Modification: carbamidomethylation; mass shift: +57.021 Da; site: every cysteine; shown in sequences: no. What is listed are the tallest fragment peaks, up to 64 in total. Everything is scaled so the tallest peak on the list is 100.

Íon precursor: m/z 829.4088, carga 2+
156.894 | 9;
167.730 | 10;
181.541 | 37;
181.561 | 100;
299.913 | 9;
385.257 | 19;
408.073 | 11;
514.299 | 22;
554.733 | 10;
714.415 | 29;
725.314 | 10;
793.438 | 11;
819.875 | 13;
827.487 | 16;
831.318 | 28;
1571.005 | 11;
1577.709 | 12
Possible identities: {"(pyro)-QDLDDNFISLEPLR": "90%"}
Calculated mass: 1656.7995 Da
Precursor error: +2.1 ppm
Explained intensity: 32%
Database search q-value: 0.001
Protein: Antiviral innate immune response effector IFIT1 (Ifit1, Q64282)
Residues: 185-198
Organism: Mus musculus
Precursor neutral mass: 1656.803 Da
Residues whose order the peaks leave open: Q1-F7, S9-L10, P12-R14
Peak assignments: 385.257 [y3]; 514.299 [y4]; 714.415 [y6]; 827.487 [y7]; 831.318 [b7]

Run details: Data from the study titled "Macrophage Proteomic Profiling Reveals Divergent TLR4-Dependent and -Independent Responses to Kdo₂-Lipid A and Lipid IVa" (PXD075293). The analysed material came from Mus musculus. Conditions of this sample: strain: immortalized bone-marrow-derived macrophages (iBMDM); material: cells; genotype: wild type; treatment: Pam3CSK4 priming then transfected Kdo2-lipid A (double stimulation); time: 6 h priming then 24 h transfection. The enzyme used for digestion was trypsin. Fragment spectra were generated by HCD and measured on LTQ Orbitrap Elite.